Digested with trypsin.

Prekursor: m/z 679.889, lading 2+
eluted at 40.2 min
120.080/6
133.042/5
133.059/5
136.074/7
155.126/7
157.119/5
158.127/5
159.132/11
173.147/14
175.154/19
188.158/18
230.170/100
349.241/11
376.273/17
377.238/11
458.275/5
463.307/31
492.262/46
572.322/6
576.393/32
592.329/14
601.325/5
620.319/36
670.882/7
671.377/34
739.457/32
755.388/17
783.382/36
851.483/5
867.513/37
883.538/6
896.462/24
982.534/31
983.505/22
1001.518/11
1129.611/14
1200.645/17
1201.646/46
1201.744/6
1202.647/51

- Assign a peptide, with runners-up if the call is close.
  (tmt)-FDQYLSK(tmt), probability 99%

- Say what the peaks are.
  {"imm F": 120.080, "imm Y": 136.074, "intact tag": 230.170, "a1": 349.241, "y1": 376.273, "b1": 377.238, "y2": 463.307, "b2": 492.262, "y3": 576.393, "a3": 592.329, "b3": 620.319, "p-H2O²⁺": 670.882, "p-NH3²⁺": 671.377, "y4": 739.457, "a4": 755.388, "b4": 783.382, "y5": 867.513, "b5": 896.462, "y6": 982.534, "b6": 983.505}

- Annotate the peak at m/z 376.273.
  m/z 376.273, ion y1, the last residue (K), charge 1+.

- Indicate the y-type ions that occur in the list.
  y1, y2, y3, y4, y5 and y6.

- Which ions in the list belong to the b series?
  b1, b2, b3, b4, b5 and b6.